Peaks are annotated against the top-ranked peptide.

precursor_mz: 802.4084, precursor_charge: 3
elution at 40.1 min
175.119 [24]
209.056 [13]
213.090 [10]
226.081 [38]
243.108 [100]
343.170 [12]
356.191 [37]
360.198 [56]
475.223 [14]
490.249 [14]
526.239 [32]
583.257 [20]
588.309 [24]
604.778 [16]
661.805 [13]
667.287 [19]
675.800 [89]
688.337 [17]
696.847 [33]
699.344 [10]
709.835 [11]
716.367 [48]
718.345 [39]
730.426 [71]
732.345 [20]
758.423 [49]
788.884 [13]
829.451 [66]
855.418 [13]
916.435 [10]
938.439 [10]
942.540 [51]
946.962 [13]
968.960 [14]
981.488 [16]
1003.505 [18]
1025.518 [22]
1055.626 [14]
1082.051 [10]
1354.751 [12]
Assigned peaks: 175.119 = y1 +R | 360.198 = y3 +NA | 475.223 = y4 +D | 588.309 = y5 +I | 716.367 = y6 +Q | 829.451 = y7 +L | 942.540 = y8 +L | 1055.626 = y9 +I | 1354.751 = y12 +NAN | 855.418 = y15²⁺ +TTD[+37.9469] | 968.960 = y17²⁺ +NL | 1025.518 = y18²⁺ +L | 1082.051 = y19²⁺ +I | 243.108 = b2 +NQ | 356.191 = b3 +I | 343.170 = y3-NH3 | 699.344 = y6-NH3 | 226.081 = b2-NH3
Possible identities: {"NQILNLTTDNANILLQIDNAR with a calcium ion in place of two protons (+37.947 Da); the site is not settled": "90%"}
Protein match: Keratin, type I cytoskeletal 10 (KRT10, P13645)
Species: Homo sapiens
Precursor neutral mass: 2404.203 Da

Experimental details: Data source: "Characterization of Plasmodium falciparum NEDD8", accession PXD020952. This sample is of Plasmodium falciparum D10 origin. Sample conditions: strain: D10; material: asexual erythrocytic stage parasites (saponin-isolated); genotype: expressing HA-tagged PfNEDD8; treatment: anti-HA immunoprecipitation; medium: RPMI1640-albumax in human erythrocytes; time: asynchronous culture; extract: anti-HA immunoprecipitate, in-gel trypsin digest. Digestion protease: trypsin. Mass spectrometer Q Exactive HF, fragmentation HCD.